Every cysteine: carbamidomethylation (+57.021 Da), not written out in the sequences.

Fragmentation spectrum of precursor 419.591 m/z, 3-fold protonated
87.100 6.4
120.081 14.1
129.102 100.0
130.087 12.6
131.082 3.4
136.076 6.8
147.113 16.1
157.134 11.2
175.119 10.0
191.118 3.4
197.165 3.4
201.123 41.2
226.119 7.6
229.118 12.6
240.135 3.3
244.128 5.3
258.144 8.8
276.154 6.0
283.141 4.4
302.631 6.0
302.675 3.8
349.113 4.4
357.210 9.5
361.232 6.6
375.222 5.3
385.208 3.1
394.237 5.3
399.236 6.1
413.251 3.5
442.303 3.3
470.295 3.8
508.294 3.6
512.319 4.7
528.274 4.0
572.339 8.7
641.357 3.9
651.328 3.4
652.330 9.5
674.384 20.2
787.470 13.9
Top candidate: IKDILGNKVEK 99%
Modified residues: none | Calculated monoisotopic mass: 1255.7500 Da | Backbone bonds with an ion: 8 of 10 | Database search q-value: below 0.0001 | Stretches of unproven order: G6-K8
Assignments:
129.102  y1-H2O
674.384  y6
147.113  y1
787.470  y7
130.087  y1-NH3
357.210  b3
258.144  y2-H2O
572.339  y10^2+
399.236  int. GNKV
276.154  y2
394.237  y7^2+
375.222  y3
470.295  b4
508.294  y9^2+
413.251  int. LGNK
442.303  a4

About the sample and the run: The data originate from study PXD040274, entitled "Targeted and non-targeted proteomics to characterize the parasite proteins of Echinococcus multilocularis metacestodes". organism=Echinococcus multilocularis. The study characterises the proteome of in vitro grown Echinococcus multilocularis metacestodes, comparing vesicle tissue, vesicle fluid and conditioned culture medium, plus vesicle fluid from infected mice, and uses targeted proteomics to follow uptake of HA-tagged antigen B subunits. enzyme=trypsin. These are HCD spectra.